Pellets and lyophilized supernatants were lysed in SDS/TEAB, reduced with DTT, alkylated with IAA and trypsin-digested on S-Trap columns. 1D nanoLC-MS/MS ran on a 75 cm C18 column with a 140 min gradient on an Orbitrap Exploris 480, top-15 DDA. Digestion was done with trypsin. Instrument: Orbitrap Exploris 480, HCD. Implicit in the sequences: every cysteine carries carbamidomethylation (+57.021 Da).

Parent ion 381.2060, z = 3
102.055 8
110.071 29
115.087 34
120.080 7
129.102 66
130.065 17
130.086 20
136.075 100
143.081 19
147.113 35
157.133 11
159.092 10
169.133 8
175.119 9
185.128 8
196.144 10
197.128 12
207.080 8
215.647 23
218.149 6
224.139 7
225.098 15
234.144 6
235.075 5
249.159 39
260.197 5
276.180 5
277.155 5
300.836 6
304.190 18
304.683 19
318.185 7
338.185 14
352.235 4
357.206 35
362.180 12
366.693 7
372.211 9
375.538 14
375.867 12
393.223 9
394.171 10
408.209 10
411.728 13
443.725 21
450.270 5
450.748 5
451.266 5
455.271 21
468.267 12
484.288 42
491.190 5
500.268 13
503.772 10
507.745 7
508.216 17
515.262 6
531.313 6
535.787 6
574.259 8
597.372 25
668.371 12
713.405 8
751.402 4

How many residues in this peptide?
It has 11 residues.

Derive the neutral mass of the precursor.
By the relation M = (m/z − 1.00728) × 3, M is 1140.596 Da.

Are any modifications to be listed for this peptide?
Yes, the peptide carries oxidation on M5.

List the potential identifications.
AALAM[+15.9949]HAELAK [99%]

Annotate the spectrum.
102.055,immonium E
110.071,immonium H
115.087,a2
129.102,y1-H2O
130.086,y1-NH3
143.081,b2
147.113,y1
218.149,y2
408.209,y7 2+
411.728,y8-CH4SO 2+
443.725,y8 2+
468.267,y9-CH4SO 2+
500.268,y9 2+
531.313,y5
535.787,y10 2+
668.371,y6

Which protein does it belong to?
Succinate CoA transferase (HMPREF2531_02046, A0A139LIJ9, Bacteroides intestinalis), residues 487 to 497; the same sequence is also encoded elsewhere (other genes: 4).